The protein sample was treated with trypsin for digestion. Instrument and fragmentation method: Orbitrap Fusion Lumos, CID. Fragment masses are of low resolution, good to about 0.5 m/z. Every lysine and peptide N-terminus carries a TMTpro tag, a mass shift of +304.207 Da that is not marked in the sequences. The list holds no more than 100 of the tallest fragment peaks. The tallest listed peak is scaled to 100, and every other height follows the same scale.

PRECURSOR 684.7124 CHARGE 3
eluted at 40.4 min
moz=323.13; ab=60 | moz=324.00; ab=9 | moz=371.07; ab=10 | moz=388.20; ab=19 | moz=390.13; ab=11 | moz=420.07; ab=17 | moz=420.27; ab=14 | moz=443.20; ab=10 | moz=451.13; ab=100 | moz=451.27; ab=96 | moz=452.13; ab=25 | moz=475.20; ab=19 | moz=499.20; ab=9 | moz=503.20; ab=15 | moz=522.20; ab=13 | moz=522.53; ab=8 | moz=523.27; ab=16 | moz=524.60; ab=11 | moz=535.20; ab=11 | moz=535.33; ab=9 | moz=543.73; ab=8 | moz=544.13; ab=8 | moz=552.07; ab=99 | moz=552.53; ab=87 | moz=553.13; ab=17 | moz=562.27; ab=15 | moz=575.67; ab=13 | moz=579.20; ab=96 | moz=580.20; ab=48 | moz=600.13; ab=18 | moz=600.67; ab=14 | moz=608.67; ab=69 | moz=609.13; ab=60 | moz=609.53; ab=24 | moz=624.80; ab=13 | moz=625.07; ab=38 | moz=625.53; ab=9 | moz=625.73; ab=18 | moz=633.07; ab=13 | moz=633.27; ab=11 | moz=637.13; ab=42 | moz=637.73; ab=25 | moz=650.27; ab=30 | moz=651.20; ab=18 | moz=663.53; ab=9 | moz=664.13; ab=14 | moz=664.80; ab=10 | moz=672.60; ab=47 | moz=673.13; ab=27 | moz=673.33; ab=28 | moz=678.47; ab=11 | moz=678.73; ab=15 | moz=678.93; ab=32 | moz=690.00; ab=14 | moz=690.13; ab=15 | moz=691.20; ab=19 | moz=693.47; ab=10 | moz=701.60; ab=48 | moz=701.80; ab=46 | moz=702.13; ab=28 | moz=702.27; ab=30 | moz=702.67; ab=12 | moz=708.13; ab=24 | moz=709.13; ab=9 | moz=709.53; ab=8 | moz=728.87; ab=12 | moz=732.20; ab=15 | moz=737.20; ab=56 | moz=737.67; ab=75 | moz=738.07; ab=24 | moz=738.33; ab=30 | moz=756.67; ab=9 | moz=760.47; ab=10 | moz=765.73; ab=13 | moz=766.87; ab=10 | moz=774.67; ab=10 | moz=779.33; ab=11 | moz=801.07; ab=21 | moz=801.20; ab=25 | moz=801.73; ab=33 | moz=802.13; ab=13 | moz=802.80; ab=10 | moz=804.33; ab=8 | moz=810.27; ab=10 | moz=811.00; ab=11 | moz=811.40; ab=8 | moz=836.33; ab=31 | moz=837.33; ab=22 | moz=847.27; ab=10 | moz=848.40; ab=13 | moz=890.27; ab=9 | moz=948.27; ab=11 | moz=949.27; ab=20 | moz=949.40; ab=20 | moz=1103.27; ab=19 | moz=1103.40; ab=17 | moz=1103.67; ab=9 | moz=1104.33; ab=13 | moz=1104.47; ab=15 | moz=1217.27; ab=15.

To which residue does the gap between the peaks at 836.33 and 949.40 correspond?
A difference of 113.07 is observed; it matches leucine or isoleucine (L/I), residue mass 113.08.

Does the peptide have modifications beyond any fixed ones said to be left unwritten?
No reportable modification.

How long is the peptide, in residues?
The peptide has 14 residues.

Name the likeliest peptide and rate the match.
DPSQSANVLGEAQK (confidence 0.99)

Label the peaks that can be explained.
420.07 b1, 451.13 y1, 499.20 b2-H2O, 524.60 y7^2, 552.07 b8^2, 579.20 y2, 580.20 y2 isotope, 608.67 b9^2, 637.13 b10^2, 650.27 y3, 678.93 precursor-H2O^3, 701.60 b11^2, 732.20 b4, 737.67 b12^2, 779.33 y4, 801.73 b13^2, 836.33 y5, 890.27 b6, 949.40 y6, 1103.40 b8

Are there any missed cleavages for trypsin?
None.

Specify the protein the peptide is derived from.
Immunoglobulin G-binding protein A (spa, P38507, Staphylococcus aureus), residues 71 to 84.

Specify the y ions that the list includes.
y1, y2, y3, y4, y5, y6 and y7.